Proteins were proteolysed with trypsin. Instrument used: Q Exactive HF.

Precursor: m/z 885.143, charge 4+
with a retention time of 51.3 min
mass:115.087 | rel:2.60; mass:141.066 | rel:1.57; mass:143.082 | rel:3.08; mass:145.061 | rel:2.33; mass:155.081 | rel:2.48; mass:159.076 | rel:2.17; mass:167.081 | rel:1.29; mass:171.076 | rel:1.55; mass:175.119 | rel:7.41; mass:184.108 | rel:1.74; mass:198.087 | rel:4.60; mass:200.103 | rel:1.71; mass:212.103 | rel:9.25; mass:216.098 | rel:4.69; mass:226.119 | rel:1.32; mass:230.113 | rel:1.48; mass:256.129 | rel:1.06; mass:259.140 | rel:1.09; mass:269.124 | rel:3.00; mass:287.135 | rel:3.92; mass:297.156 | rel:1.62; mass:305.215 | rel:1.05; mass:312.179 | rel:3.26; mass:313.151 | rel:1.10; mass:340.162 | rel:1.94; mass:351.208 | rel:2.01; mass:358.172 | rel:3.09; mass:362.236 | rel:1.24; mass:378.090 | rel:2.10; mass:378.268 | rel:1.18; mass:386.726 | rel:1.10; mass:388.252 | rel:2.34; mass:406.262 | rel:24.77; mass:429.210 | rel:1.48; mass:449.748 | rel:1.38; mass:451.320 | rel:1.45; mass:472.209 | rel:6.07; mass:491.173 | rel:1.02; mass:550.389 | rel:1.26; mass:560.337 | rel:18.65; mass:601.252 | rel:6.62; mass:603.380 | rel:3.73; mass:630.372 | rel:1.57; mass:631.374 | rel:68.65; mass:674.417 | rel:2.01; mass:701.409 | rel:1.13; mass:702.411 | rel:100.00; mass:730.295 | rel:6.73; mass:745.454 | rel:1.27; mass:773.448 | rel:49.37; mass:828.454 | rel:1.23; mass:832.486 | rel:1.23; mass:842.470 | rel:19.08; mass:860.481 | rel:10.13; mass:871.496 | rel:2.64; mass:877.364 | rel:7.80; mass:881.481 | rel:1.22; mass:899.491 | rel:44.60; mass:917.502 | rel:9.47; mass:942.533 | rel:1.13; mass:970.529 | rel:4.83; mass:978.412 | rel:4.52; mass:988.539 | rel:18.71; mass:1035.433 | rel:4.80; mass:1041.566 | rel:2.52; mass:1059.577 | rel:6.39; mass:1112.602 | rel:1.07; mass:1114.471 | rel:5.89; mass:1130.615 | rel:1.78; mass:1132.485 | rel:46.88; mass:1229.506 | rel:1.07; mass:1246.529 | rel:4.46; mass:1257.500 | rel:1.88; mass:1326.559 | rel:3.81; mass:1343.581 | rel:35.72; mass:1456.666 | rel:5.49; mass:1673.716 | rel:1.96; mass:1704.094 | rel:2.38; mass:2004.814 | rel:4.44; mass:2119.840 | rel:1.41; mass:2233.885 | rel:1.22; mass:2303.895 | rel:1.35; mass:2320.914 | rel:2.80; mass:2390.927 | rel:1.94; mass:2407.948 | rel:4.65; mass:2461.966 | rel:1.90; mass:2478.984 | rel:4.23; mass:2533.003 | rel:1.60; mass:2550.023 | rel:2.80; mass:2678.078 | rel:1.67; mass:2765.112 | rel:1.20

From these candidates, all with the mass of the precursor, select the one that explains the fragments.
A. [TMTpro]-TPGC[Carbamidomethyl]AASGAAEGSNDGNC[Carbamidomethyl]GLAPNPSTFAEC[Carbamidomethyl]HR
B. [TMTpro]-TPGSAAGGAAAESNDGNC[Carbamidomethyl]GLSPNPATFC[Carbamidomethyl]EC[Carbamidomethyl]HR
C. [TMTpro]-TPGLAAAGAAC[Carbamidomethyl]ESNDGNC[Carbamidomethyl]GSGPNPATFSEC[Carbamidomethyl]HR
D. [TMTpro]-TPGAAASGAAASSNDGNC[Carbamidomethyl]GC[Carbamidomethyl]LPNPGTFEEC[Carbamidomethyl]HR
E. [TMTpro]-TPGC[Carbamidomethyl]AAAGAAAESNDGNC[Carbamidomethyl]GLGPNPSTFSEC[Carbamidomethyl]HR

D, [TMTpro]-TPGAAASGAAASSNDGNC[Carbamidomethyl]GC[Carbamidomethyl]LPNPGTFEEC[Carbamidomethyl]HR. b and y ions with a match: 6 for A, 6 for B, 6 for C, 32 for D and 7 for E.

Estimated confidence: very strong, 99%
Peak identities: 115.087 (int. AA-CO) | 141.066 (int. AS-H2O) | 143.082 (int. AA) | 145.061 (int. SG) | 155.081 (int. PG) | 159.076 (int. AS) | 175.119 (y1) | 184.108 (int. PN-CO) | 198.087 (int. ASG-H2O) | 200.103 (int. GAA) | 212.103 (int. PN) | 216.098 (int. ASG) | 226.119 (int. PGA) | 230.113 (int. AAS) | 256.129 (int. PGT) | 269.124 (int. NPG) | 287.135 (int. AASG) | 297.156 (int. PGAA) | 305.215 (whole tag) | 312.179 (y2) | 378.090 (int. C[Carbamidomethyl]GC[Carbamidomethyl]) | 378.268 (a1) | 406.262 (b1) | 472.209 (y3) | 491.173 (int. C[Carbamidomethyl]GC[Carbamidomethyl]L) | 560.337 (b3) | 601.252 (y4) | 603.380 (a4) | 631.374 (b4) | 674.417 (a5) | 702.411 (b5) | 730.295 (y5) | 745.454 (a6) | 773.448 (b6) | 832.486 (a7) | 842.470 (b7-H2O) | 860.481 (b7) | 877.364 (y6) | 899.491 (b8-H2O) | 917.502 (b8) | 970.529 (b9-H2O) | 978.412 (y7) | 988.539 (b9) | 1035.433 (y8) | 1041.566 (b10-H2O) | 1059.577 (b10) | 1112.602 (b11-H2O) | 1114.471 (y9-H2O) | 1130.615 (b11) | 1132.485 (y9) | 1229.506 (y10-NH3) | 1246.529 (y10) | 1326.559 (y11-NH3) | 1343.581 (y11) | 1456.666 (y12) | 1673.716 (y14) | 2004.814 (y17) | 2119.840 (y18) | 2233.885 (y19) | 2303.895 (y20-NH3) | 2320.914 (y20) | 2390.927 (y21-NH3) | 2407.948 (y21) | 2461.966 (y22-NH3) | 2478.984 (y22) | 2533.003 (y23-NH3) | 2550.023 (y23) | 2678.078 (y25) | 2765.112 (y26)